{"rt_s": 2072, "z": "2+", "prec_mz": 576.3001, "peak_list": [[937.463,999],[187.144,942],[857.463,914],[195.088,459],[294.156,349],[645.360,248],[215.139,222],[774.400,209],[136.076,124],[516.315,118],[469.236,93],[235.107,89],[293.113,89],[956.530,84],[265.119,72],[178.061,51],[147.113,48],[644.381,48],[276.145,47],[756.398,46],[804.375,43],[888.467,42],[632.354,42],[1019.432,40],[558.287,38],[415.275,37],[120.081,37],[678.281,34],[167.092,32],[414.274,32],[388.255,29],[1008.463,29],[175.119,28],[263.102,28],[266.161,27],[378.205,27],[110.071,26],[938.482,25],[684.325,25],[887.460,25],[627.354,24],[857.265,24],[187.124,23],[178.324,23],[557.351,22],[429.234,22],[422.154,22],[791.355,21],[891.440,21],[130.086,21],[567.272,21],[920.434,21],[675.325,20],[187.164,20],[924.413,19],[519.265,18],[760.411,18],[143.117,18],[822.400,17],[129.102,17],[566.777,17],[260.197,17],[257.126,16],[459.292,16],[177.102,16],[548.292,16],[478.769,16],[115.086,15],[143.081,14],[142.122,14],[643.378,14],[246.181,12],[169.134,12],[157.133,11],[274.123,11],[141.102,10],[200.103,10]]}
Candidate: TIYEEGAQIK
Match confidence: confident, 99%
Alternative assignments: nothing close
Formula: C51H82N12O18; Calculated monoisotopic mass: 1150.5870 Da; Bond coverage: 8 of 9; Precursor neutral mass: 1150.586 Da
Peak identities:
129.102,y1-H2O
130.086,y1-NH3
136.076,immonium Y
147.113,y1
187.144,a2
200.103,int. AQ
215.139,b2
257.126,int. GAQ
260.197,y2
265.119,int. YE-CO
293.113,int. YE
378.205,b3
388.255,y3
422.154,int. YEE
459.292,y4
469.236,y8^2+
516.315,y5
645.360,y6
774.400,y7
920.434,y8-NH3
937.463,y8

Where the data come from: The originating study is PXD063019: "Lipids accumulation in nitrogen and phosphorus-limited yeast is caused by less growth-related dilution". Species in the dataset: Yarrowia lipolytica and Rhodotorula toruloides. Sample details: strain: IFO0880; material: cells; method: label-free data-dependent acquisition, Orbitrap Fusion Lumos. The proteins were cleaved with trypsin. These are HCD spectra.